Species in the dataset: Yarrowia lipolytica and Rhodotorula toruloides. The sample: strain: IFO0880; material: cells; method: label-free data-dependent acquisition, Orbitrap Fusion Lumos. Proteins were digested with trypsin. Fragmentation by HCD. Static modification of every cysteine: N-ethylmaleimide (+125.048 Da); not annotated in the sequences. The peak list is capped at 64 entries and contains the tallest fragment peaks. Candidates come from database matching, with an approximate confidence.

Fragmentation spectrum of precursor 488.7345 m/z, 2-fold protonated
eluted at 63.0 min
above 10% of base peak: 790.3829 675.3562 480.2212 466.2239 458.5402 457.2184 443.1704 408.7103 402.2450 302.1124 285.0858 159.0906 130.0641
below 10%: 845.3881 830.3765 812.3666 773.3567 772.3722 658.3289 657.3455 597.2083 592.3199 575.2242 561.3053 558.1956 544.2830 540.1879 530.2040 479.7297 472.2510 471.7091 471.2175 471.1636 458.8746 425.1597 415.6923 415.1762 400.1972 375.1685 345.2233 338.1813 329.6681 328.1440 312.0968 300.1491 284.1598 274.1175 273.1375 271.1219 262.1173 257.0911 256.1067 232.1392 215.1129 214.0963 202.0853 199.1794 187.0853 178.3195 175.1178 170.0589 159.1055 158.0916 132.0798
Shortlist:
1. WDWSGLGR (prob. 0.99)
Molecular formula: C45H61N13O12
Monoisotopic mass: 975.4563 Da
Cleavages seen: 6 of 7
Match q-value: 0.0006
Species: Rhodotorula toruloides
Measured neutral mass: 975.454 Da
Peak labels: y1 +R = 175.1178; y2 +G = 232.1392; y3 +L = 345.2233; y4 +G = 402.2450; y6 +WS = 675.3562; y6^2 = 338.1813; y7 +D = 790.3829; b2 +WD = 302.1124; b4 +WS = 575.2242; y1-17 = 158.0916; y2-17 = 215.1129; y5-17 = 472.2510; y6-18 = 657.3455; y6-17 = 658.3289; y6-17^2 = 329.6681; y7-18 = 772.3722; y7-17 = 773.3567; a2 = 274.1175; p-18^2 = 479.7297; p-17^2 = 480.2212; W immonium = 159.0906